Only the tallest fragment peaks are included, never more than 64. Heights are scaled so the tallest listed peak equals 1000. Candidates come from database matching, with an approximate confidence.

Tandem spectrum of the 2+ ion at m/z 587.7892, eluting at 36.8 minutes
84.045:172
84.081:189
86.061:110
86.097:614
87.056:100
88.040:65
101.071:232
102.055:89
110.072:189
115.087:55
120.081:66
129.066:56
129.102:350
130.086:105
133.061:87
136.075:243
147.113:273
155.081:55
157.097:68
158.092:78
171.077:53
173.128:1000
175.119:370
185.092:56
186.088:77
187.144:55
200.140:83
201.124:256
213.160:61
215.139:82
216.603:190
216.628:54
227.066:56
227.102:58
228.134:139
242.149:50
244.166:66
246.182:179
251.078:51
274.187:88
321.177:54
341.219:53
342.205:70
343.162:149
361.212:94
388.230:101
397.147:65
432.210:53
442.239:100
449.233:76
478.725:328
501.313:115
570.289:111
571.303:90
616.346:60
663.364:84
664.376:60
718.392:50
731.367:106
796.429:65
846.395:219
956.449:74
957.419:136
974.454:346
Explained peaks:
ion	m/z
y1 +R	175.119
y2 +V	274.187
y3 +N	388.230
y4 +L	501.313
y5 +D	616.346
y6 +D	731.367
y7 +D	846.395
y8 +Q	974.454
b2 +TV	201.124
y1-NH3	158.092
y8-H2O	956.449
y8-NH3	957.419
y8-H2O++	478.725
a2	173.128
internal-VQ-CO	200.140
internal-VQ	228.134
internal-VQD	343.162
immonium Q-NH3	84.045
immonium L/I	86.097
immonium N	87.056
immonium D	88.040
immonium Q	101.071
Best match: TVQDDDLNVR, confident
Mods: none; Formula: C47H79N15O20; Theoretical neutral mass: 1173.5626 Da; Error: +1.1 ppm; Intensity explained: 54%; Bond coverage: 8 of 9; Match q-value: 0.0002; Precursor neutral mass: 1173.564 Da; Stretches of unproven order: T1-V2

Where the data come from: The proteins had been digested by trypsin. MS instrument: Q Exactive HF-X | fragmentation: HCD.